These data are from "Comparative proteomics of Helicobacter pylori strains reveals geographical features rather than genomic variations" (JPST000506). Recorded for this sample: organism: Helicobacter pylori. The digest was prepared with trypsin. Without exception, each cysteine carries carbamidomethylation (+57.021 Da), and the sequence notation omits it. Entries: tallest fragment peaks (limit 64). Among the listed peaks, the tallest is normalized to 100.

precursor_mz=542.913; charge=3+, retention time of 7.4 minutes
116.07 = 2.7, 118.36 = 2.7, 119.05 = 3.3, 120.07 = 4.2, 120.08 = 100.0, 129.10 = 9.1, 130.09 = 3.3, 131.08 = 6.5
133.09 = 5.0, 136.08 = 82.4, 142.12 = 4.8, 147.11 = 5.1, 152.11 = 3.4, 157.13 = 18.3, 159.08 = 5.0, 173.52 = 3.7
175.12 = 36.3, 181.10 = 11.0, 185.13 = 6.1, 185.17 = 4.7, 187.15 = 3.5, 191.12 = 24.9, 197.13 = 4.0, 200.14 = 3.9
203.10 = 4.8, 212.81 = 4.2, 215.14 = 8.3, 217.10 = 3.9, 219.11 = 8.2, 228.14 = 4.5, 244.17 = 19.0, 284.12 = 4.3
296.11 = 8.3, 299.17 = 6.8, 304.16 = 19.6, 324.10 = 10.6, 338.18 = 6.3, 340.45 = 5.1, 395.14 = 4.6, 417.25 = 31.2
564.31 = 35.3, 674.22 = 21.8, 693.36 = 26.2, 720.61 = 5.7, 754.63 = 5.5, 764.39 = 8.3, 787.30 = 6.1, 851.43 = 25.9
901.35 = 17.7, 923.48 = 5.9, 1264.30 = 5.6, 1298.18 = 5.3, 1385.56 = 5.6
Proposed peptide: AFYCYASAEFLER
Match confidence: confident, 99%
Modifications: only the fixed ones | Molecular formula: C75H103N17O22S | Calculated monoisotopic mass: 1625.7184 Da | Intensity explained: 65% | Bond coverage: 8 of 12 | From protein: GlutamylGlutaminyl-tRNA synthetase (gltX2, O25360) | Protein positions: 91-103 | Organism: Helicobacter pylori | Order not shown by the fragments: A1-F2, Y3-A6
Peaks accounted for:
116.07 = 2.7 ?, 118.36 = 2.7 ?, 119.05 = 3.3 ?, 120.07 = 4.2 ?, 120.08 = 100.0 Imm-F, 129.10 = 9.1 ?, 130.09 = 3.3 ?, 131.08 = 6.5 internal AS-CO
133.09 = 5.0 ?, 136.08 = 82.4 Imm-Y, 142.12 = 4.8 ?, 147.11 = 5.1 ?, 152.11 = 3.4 ?, 157.13 = 18.3 ?, 159.08 = 5.0 internal AS, 173.52 = 3.7 ?
175.12 = 36.3 y1, 181.10 = 11.0 ?, 185.13 = 6.1 ?, 185.17 = 4.7 ?, 187.15 = 3.5 ?, 191.12 = 24.9 a2, 197.13 = 4.0 ?, 200.14 = 3.9 ?
203.10 = 4.8 ?, 212.81 = 4.2 ?, 215.14 = 8.3 ?, 217.10 = 3.9 ?, 219.11 = 8.2 b2, 228.14 = 4.5 ?, 244.17 = 19.0 ?, 284.12 = 4.3 ?
296.11 = 8.3 internal YC-CO, 299.17 = 6.8 ?, 304.16 = 19.6 y2, 324.10 = 10.6 internal YC, 338.18 = 6.3 y5-H2O++, 340.45 = 5.1 ?, 395.14 = 4.6 internal CYA, 417.25 = 31.2 y3
564.31 = 35.3 y4, 674.22 = 21.8 ?, 693.36 = 26.2 y5, 720.61 = 5.7 ?, 754.63 = 5.5 ?, 764.39 = 8.3 y6, 787.30 = 6.1 ?, 851.43 = 25.9 y7
901.35 = 17.7 ?, 923.48 = 5.9 ?, 1264.30 = 5.6 ?, 1298.18 = 5.3 ?, 1385.56 = 5.6 ?